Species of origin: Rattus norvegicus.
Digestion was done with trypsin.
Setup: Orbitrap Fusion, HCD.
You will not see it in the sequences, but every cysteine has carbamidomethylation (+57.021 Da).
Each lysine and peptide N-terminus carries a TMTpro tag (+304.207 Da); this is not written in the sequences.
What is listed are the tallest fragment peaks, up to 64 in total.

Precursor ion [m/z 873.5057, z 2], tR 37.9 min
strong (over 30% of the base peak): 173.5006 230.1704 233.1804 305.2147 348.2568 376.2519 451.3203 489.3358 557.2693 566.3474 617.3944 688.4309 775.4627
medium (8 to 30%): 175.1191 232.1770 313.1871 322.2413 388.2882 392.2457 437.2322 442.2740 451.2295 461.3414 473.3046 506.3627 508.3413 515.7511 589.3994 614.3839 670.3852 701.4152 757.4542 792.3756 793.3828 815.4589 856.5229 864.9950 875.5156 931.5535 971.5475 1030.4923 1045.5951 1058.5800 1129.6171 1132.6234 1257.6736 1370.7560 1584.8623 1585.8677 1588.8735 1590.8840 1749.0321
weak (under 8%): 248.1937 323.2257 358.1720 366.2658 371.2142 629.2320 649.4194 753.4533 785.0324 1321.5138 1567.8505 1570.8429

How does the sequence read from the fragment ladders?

At charge 2+, a precursor m/z of 873.5057 gives a neutral mass of 1744.997 Da.

y fragments, read from the C-terminus, starting with one water and one proton (19.018):
y1 451.3203: +432.3025 = K(+304.21)
y2 614.3839: +163.0636 = Y
y3 701.4152: +87.0313 = S
y4 815.4589: +114.0437 = N
y(n) 971.5475: +156.0886 = perhaps R, or G + V (order unknown)
y(n) 1058.5800: +87.0325 = S
y(n) 1129.6171: +71.0371 = A
y(n) 1257.6736: +128.0565 = Q
y(n) 1370.7560: +113.0824 = L/I
What remains between the final y ion and the whole peptide (MH+)? 375.25 = A with the terminal +304.21

b series, read from the N-terminus, beginning at a proton (1.007):
b1 376.2519: +375.2446 = A with the terminal +304.21
b2 489.3358: +113.0839 = L/I
b3 617.3944: +128.0586 = Q
b4 688.4309: +71.0365 = A
b5 775.4627: +87.0318 = S
b(n) 931.5535: +156.0908 = perhaps R, or G + V (order unknown)
b(n) 1045.5951: +114.0416 = N
b(n) 1132.6234: +87.0283 = S
Interval from the last b ion to the full peptide (MH+ less H2O): 595.37 = perhaps K(+304.21) + Y (order unknown)

From these steps alone: ALQAS(156.0908 Da)NSYK. Read L as L or I.

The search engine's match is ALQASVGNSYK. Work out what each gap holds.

156.0908 Da is VG, whose residues add up to 156.090.
Peptide mass: 1744.997 Da (calculated).

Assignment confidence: 0.99
Assigned peaks:
y(1): 451.3203
y(2): 614.3839
y(3): 701.4152
y(4): 815.4589
y(6): 971.5475
y(7): 1058.5800
y(8): 1129.6171
y(9): 1257.6736
y(10): 1370.7560
b(1): 376.2519
b(2): 489.3358
b(3): 617.3944
b(4): 688.4309
b(5): 775.4627
b(7): 931.5535
b(8): 1045.5951
b(9): 1132.6234
b(5)-H2O: 757.4542
b(6)-H2O: 856.5229
a(1): 348.2568
a(2): 461.3414
a(3): 589.3994
prec-NH3++: 864.9950
internal LQA: 313.1871
internal SVGN: 358.1720
intact tag: 305.2147